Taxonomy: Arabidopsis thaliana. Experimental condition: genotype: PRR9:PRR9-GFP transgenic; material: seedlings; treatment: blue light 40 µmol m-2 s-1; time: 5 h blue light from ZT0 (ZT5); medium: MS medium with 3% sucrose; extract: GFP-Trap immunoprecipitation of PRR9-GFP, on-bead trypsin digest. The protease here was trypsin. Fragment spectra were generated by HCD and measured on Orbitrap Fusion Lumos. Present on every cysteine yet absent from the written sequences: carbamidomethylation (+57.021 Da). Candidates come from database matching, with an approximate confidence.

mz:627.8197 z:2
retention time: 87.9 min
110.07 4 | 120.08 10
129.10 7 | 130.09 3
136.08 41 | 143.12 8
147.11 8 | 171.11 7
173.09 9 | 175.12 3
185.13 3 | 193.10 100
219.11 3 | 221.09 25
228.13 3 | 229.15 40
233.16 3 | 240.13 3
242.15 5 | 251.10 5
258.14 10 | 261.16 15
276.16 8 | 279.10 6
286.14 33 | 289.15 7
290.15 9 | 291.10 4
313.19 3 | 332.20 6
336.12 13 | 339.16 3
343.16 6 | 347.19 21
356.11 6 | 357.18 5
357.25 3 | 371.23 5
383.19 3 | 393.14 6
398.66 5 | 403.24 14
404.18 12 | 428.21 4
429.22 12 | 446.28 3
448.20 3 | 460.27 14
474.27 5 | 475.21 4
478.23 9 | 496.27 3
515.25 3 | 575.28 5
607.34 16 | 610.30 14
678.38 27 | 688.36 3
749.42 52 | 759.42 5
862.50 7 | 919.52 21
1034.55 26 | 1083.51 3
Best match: GYDGLAAFLAEK
ID confidence: confident
Modifications: none; Chemical formula: C58H87N13O18; Matched intensity: 72%; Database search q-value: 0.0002; Measured neutral mass: 1253.625 Da; Order taken from the database: G1-Y2
Labelled peaks: 147.11 = y1+ | 276.16 = y2+ | 347.19 = y3+ | 460.27 = y4+ | 607.34 = y5+ | 678.38 = y6+ | 749.42 = y7+ | 862.50 = y8+ | 919.52 = y9+ | 1034.55 = y10+ | 221.09 = b2+ | 336.12 = b3+ | 393.14 = b4+ | 129.10 = y1-H2O+ | 130.09 = y1-NH3+ | 258.14 = y2-H2O+ | 193.10 = a2+ | 143.12 = internal-GL-CO | 171.11 = internal-GL | 185.13 = internal-LA | 219.11 = internal-AF | 233.16 = internal-FL-CO | 242.15 = internal-GLA | 251.10 = internal-YD-CO | 261.16 = internal-FL | 279.10 = internal-YD | 286.14 = internal-DGL | 290.15 = internal-AAF | 313.19 = internal-GLAA | 332.20 = internal-AFL | 357.18 = internal-DGLA | 120.08 = imm F | 136.08 = imm Y